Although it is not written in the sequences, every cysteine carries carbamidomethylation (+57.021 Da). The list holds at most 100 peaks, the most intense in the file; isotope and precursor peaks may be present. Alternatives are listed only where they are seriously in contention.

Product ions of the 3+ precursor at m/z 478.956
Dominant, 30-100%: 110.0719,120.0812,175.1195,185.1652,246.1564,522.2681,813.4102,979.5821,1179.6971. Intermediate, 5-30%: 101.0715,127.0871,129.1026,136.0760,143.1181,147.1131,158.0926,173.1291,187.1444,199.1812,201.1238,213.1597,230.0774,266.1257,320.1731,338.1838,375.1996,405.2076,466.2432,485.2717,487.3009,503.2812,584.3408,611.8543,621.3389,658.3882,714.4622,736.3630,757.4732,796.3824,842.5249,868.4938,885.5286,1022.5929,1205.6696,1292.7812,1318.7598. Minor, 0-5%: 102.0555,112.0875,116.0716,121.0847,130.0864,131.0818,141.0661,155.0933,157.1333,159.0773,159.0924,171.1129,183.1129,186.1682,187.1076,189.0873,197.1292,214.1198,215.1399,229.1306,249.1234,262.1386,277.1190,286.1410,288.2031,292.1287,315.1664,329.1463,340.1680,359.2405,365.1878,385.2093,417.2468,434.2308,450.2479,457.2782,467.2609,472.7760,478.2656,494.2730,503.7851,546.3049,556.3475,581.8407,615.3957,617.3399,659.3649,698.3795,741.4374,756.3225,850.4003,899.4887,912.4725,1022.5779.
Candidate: unassigned
Measured neutral mass: 1433.846 Da

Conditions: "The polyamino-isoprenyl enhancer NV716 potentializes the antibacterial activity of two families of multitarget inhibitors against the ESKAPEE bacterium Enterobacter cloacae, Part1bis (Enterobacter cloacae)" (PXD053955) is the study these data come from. Sample from Enterobacter cloacae. Experimental condition: strain: ATCC 23355; material: cell lysate; extract: streptavidin enrichment of click-labelled proteins. The digest was prepared with trypsin. Acquisition instrument: Q Exactive Plus. Where isotope peaks gave a fragment's charge, it was converted to its singly charged m/z.